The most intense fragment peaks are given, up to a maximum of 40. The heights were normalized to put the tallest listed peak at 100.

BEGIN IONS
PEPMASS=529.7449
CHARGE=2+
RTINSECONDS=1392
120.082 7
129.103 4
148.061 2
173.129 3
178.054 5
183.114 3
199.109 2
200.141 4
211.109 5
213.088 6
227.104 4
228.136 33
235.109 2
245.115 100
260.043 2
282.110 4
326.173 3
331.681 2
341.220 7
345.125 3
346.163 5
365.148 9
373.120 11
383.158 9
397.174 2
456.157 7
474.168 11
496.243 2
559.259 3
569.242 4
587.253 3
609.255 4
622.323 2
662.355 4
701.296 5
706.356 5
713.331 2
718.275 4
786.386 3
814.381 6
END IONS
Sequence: INLPDC(cam)TPE, very high, 99%
Mass error: +0.2 ppm | Bonds covered: 5 of 8 | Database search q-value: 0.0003 | Protein match: LL-diaminopimelate aminotransferase (dapC, Q1Q3U7) | Position in protein: 309-317 | Cleavage: one end was not made by the enzyme
Ion assignments: y1 148.061, TP internal 199.109, a2 200.141, b2-NH3 211.109, PD internal 213.088, y2-H2O 227.104, b2 228.136, y2 245.115, LPD internal 326.173, b3 341.220, y3 346.163, PDC(cam) internal 373.120, PDC(cam)T internal 474.168, b6 713.331, y6 718.275, a7 786.386, b7 814.381

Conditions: The analysed material came from Candidatus Kuenenia stuttgartensis. The sample: run type: fraction series; strain: CSTR1; material: cell extract; extract: size exclusion fraction F17 (0.5 mL); fraction: F17. Cleaved with trypsin. Spectra were acquired by HCD fragmentation; the instrument was Orbitrap Fusion.